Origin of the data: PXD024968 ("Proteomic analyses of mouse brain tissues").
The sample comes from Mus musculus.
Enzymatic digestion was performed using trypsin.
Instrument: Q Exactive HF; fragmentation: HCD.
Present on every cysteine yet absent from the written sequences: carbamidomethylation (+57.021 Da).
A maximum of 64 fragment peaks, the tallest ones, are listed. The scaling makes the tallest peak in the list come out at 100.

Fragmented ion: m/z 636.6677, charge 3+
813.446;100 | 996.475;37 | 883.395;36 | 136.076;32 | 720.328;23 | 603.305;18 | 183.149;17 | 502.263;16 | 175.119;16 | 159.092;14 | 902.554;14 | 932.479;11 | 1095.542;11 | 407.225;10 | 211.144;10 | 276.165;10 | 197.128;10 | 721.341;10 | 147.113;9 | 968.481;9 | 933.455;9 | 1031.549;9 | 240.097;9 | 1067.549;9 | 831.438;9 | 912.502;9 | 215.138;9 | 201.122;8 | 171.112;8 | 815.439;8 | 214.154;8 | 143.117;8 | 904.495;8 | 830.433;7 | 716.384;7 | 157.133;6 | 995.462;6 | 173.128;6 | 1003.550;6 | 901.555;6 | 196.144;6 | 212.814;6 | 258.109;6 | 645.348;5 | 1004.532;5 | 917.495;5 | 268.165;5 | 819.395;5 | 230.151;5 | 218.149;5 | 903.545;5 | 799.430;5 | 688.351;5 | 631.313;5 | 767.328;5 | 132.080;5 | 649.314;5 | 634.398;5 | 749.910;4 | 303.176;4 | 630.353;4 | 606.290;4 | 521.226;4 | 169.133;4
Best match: RSM[+15.9949]LSEYIVPLTPETR [0.99]
Mods: oxidation on M3
Chemical formula: C83H138N22O27S
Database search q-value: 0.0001
Protein match: Ryanodine receptor 1 (Ryr1, E9PZQ0)
Protein positions: 1729-1744
Organism: Mus musculus
Observed mass: 1906.981 Da
Labelled peaks:
m/z 136.076: imm(Y)
m/z 169.133: int(VP-CO)
m/z 173.128: int(LS-CO)
m/z 175.119: y_1
m/z 183.149: int(PL-CO)
m/z 197.128: int(VP)
m/z 201.122: int(LS)
m/z 211.144: int(PL)
m/z 215.138: int(LT)
m/z 276.165: y_2
m/z 407.225: y_7²⁺
m/z 502.263: y_4
m/z 603.305: y_5
m/z 716.384: y_6
m/z 720.328: b_6
m/z 813.446: y_7
m/z 819.395: b_7-CH4SO
m/z 883.395: b_7
m/z 912.502: y_8
m/z 932.479: b_8-CH4SO
m/z 968.481: a_8
m/z 996.475: b_8
m/z 1031.549: b_9-CH4SO
m/z 1067.549: a_9
m/z 1095.542: b_9